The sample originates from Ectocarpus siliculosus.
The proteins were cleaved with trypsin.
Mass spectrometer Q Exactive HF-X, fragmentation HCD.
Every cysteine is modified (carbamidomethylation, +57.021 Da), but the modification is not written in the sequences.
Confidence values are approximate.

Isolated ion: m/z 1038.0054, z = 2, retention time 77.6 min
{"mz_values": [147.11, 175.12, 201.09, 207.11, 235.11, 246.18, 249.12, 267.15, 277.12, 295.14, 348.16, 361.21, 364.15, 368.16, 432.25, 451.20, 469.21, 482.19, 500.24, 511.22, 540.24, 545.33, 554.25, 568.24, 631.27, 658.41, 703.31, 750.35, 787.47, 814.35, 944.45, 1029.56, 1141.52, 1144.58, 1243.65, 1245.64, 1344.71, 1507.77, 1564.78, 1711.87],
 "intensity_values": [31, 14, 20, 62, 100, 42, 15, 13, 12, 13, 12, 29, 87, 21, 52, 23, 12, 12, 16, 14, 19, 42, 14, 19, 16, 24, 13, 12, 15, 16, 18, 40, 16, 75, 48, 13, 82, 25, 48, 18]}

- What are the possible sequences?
  YAEFGYTVDNQELLADVK, firm

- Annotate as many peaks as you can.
  147.11 (y1) | 201.09 (int. AE) | 207.11 (a2) | 235.11 (b2) | 246.18 (y2) | 249.12 (int. EF-CO) | 277.12 (int. EF) | 348.16 (int. AEF) | 361.21 (y3) | 364.15 (b3) | 368.16 (int. FGY) | 432.25 (y4) | 469.21 (int. FGYT) | 511.22 (b4) | 540.24 (a5) | 545.33 (y5) | 568.24 (b5) | 658.41 (y6) | 1029.56 (y9) | 1144.58 (y10) | 1243.65 (y11) | 1344.71 (y12) | 1507.77 (y13) | 1564.78 (y14) | 1711.87 (y15)

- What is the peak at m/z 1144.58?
  Ion y10 is the peak at m/z 1144.58: the last 10 residues (DNQELLADVK), charge 1+.